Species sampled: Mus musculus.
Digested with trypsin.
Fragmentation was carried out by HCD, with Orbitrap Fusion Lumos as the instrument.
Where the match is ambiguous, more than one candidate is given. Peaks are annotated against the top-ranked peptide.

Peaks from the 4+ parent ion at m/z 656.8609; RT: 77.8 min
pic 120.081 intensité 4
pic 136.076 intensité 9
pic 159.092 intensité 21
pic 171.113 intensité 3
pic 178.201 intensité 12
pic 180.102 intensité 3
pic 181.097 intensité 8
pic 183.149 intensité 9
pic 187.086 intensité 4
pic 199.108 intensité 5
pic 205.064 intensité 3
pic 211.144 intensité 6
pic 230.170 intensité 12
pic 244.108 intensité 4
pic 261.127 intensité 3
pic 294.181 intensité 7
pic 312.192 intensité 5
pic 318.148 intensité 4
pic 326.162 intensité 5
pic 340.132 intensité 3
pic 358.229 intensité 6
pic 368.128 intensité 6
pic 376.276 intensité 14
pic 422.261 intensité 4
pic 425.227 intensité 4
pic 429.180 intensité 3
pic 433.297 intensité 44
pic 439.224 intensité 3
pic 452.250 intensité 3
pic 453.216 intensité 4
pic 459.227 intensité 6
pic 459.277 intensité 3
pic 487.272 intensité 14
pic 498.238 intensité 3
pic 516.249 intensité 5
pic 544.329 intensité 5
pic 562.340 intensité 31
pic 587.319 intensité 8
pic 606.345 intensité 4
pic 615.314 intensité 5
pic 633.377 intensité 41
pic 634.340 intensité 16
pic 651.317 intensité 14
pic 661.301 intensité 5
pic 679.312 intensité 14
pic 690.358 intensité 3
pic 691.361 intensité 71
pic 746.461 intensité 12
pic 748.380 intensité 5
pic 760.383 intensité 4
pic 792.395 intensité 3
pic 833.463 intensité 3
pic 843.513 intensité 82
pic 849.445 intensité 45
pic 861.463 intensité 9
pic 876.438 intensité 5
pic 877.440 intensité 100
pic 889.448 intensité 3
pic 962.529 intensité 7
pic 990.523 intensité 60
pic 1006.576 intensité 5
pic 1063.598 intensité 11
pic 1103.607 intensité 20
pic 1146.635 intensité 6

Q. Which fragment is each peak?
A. 376.276 [y1]; 433.297 [y2]; 562.340 [y3]; 633.377 [y4]; 746.461 [y5]; 843.513 [y6]; 422.261 [y6^2]; 1006.576 [y7]; 1063.598 [y8]; 358.229 [b1]; 487.272 [b2]; 634.340 [b3]; 691.361 [b4]; 877.440 [b5]; 990.523 [b6]; 1103.607 [b7]; 544.329 [y3-H2O]; 1146.635 [y9-CH4SO]; 459.277 [a2]; 606.345 [a3]; 849.445 [a5]; 962.529 [a6]; 171.113 [internal PT-CO]; 181.097 [internal PT-H2O]; 183.149 [internal IP-CO]; 199.108 [internal PT]; 205.064 [internal M[Oxidation]G]; 211.144 [internal IP]; 244.108 [internal GW]; 261.127 [internal LM[Oxidation]]; 294.181 [internal IPT-H2O]; 312.192 [internal IPT]; 318.148 [internal LM[Oxidation]G]; 368.128 [internal M[Oxidation]GY]; 459.227 [internal PTLM[Oxidation]]; 516.249 [internal PTLM[Oxidation]G]; 679.312 [internal PTLM[Oxidation]GY]; 120.081 [Imm-F]; 136.076 [Imm-Y]; 159.092 [Imm-W]; 230.170 [cleaved tag]

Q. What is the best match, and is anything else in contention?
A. [TMT6plex]-QEFGWIIPTLM[Oxidation]GYPLAEGK[TMT6plex] (confident)

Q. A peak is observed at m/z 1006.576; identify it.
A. m/z 1006.576 corresponds to y7, i.e. the last 7 residues (YPLAEGK), charge 1+.